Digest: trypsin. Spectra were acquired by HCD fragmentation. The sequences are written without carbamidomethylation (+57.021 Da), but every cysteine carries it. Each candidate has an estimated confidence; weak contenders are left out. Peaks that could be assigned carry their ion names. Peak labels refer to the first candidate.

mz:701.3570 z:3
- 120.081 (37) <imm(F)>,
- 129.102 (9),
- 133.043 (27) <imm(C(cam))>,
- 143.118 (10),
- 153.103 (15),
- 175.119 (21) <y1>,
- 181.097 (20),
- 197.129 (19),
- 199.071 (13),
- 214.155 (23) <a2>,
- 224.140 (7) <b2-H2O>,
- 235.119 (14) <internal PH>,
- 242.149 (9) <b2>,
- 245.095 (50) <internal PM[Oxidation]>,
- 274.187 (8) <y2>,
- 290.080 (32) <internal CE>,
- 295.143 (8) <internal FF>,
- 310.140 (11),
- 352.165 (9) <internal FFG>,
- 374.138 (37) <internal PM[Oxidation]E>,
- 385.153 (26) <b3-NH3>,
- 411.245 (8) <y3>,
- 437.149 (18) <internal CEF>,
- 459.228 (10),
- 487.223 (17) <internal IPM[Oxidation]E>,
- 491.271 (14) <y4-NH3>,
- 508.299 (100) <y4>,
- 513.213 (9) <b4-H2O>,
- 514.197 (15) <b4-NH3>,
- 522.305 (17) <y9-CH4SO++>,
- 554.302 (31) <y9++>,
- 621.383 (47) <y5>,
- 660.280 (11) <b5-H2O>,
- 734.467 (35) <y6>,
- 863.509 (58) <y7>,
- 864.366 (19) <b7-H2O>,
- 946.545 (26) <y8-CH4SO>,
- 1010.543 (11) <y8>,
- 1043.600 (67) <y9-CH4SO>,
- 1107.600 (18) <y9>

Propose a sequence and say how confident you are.
QLCEFFGIPM[Oxidation]EILPHVR 0.99

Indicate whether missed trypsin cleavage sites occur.
No missed cleavages.

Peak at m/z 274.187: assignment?
Peak at m/z 274.187, assigned y2: the last 2 residues (VR), charge 1+.

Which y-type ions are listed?
y1, y2, y3, y4, y5, y6, y7, y8 and y9.